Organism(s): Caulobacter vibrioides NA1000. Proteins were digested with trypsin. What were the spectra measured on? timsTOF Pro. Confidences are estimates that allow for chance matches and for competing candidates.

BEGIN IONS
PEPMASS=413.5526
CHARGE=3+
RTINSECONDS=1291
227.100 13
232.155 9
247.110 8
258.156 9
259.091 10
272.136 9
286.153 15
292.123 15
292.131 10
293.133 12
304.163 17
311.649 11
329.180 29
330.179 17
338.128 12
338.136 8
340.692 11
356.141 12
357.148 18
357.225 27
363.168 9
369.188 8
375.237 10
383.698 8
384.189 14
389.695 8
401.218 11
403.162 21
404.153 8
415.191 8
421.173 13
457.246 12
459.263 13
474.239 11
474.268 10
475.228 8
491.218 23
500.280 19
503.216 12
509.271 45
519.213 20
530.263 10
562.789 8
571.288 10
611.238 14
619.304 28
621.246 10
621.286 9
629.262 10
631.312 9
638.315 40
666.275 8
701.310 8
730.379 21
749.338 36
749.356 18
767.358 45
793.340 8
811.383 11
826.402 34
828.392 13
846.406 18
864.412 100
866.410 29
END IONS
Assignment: VKFPEEYQAK (very likely)
Modifications: none
Formula: C58H87N13O17
Precursor error: +1.4 ppm
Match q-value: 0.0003
Protein: Trigger factor (tig, B8GX17)
Position in protein: 223-232
Measured neutral mass: 1237.636 Da
Order not shown by the fragments: V1-F3, Y7-K10
Labelled peaks:
- 864.412: y7
- 767.358: y6
- 509.271: y4
- 638.315: y5
- 329.180: y3-NH3
- 357.225: b3-H2O
- 730.379: b6
- 403.162: EYQ-H2O internal
- 519.213: PEEY internal
- 846.406: y7-H2O
- 421.173: EYQ internal
- 503.216: FPEE internal
- 375.237: b3
- 363.168: YQA internal
- 621.286: y5-NH3